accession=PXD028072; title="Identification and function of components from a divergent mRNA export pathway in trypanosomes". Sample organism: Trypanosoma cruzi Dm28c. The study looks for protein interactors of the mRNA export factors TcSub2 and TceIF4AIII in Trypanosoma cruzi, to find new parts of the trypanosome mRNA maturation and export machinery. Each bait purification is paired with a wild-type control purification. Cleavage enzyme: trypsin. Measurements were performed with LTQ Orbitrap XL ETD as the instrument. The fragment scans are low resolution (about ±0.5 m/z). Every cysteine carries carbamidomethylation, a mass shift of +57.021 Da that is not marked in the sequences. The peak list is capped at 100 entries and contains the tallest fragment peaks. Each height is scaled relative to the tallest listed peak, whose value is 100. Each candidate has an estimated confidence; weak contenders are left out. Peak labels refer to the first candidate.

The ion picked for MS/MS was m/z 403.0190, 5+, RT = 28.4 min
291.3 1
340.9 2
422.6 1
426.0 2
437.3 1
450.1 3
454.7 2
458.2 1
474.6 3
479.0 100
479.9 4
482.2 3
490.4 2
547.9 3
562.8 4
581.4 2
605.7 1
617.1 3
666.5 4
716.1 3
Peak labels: y4+ = 482.2; y6++ +VV = 340.9; y15+++ = 562.8; b12++ = 666.5; b13++ +V = 716.1
Leading candidate: VPEGQKPHCQGIVVVHAR (confidence 90%)
Chemical formula: C87H143N29O24S
Calculated monoisotopic mass: 2010.0581 Da
Intensity explained: 11%
Cleavages seen: 4 of 17
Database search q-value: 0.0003
Protein: RNA helicase (TCDM_04204, V5B1V6)
Species: Trypanosoma cruzi